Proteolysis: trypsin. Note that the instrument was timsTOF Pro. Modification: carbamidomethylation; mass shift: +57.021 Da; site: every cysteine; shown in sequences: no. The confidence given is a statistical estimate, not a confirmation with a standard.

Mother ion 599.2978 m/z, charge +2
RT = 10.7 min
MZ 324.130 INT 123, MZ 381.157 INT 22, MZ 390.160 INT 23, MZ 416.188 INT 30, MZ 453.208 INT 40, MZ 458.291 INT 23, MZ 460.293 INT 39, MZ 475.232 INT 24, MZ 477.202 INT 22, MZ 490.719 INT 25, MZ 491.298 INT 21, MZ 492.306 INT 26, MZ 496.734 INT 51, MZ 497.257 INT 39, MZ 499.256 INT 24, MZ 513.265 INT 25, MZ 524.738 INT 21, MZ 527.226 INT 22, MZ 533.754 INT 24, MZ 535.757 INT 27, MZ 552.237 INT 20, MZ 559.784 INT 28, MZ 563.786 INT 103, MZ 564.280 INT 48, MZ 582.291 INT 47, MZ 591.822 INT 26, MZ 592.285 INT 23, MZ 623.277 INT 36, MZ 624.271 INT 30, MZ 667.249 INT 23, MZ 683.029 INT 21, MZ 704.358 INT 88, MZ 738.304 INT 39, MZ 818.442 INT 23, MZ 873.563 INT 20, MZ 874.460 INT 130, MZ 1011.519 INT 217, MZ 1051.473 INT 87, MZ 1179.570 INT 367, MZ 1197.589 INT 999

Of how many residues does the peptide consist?
Its length is 12 residues.

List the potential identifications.
ADHGLEDKGAGK 99%

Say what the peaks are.
324.130  b3
381.157  b4
453.208  b9-18(2+)
460.293  y5
497.257  y10-18(2+)
563.786  y11(2+)
623.277  b6
704.358  y7
738.304  b7
874.460  y9
1011.519  y10
1051.473  b11
1197.589  precursor

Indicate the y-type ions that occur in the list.
y5, y7, y9, y10 and y11.